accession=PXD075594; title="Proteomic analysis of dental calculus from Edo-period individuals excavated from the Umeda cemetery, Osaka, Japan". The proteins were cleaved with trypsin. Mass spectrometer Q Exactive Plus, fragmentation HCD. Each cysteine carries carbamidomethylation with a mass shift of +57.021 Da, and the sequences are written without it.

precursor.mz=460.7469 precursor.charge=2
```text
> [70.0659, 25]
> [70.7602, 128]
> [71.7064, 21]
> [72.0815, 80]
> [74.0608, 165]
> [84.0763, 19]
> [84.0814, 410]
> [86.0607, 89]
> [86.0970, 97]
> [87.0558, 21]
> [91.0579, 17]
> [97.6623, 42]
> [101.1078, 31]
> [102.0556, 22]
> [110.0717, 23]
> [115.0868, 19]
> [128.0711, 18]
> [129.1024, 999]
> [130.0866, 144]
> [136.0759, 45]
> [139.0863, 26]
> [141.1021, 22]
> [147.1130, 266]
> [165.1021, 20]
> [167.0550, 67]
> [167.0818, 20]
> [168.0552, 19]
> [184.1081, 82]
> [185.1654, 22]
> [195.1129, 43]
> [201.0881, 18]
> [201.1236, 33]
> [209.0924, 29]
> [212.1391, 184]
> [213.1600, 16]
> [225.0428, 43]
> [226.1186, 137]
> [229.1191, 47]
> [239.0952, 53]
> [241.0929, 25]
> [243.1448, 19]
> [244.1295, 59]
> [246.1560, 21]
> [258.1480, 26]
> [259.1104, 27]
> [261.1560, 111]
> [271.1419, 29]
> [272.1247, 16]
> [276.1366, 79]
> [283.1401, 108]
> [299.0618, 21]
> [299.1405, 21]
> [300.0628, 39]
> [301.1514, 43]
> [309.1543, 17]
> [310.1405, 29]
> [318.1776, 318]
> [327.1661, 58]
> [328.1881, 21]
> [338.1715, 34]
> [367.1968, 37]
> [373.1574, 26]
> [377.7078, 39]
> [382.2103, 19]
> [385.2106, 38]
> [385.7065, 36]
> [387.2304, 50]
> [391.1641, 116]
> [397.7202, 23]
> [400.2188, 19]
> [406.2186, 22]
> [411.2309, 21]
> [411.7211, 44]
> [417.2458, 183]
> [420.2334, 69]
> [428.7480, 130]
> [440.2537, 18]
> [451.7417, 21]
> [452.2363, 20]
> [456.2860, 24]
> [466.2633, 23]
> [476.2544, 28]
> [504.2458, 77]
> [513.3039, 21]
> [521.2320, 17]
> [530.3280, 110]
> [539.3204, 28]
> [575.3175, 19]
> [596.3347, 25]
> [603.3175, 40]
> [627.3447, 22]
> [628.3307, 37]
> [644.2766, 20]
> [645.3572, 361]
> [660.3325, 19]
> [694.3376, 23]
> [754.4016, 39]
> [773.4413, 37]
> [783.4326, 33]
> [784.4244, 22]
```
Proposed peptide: M[Oxidation]KDIVGNK
Certainty: confident
Modified residues: oxidation on M1; Chemical formula: C38H69N11O13S; Precursor error: -0.5 ppm; Matched intensity: 66%; Bonds covered: 7 of 7; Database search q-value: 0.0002; Observed mass: 919.479 Da; Residues the ladder does not order: none
Ions assigned:
147.1130: y1
261.1560: y2
318.1776: y3
417.2458: y4
530.3280: y5
645.3572: y6
387.2304: y7 2+
276.1366: b2
391.1641: b3
504.2458: b4
603.3175: b5
660.3325: b6
129.1024: y1-H2O
130.0866: y1-NH3
243.1448: y2-H2O
244.1295: y2-NH3
301.1514: y3-NH3
400.2188: y4-NH3
513.3039: y5-NH3
627.3447: y6-H2O
628.3307: y6-NH3
212.1391: b2-CH4SO
259.1104: b2-NH3
327.1661: b3-CH4SO
373.1574: b3-H2O
440.2537: b4-CH4SO
539.3204: b5-CH4SO
476.2544: a4
428.7480: p-CH4SO 2+
451.7417: p-H2O 2+
452.2363: p-NH3 2+
271.1419: internal-VGN
328.1881: internal-DIV
385.2106: internal-DIVG
72.0815: immonium V
84.0814: immonium K-NH3
86.0970: immonium L/I
87.0558: immonium N
101.1078: immonium K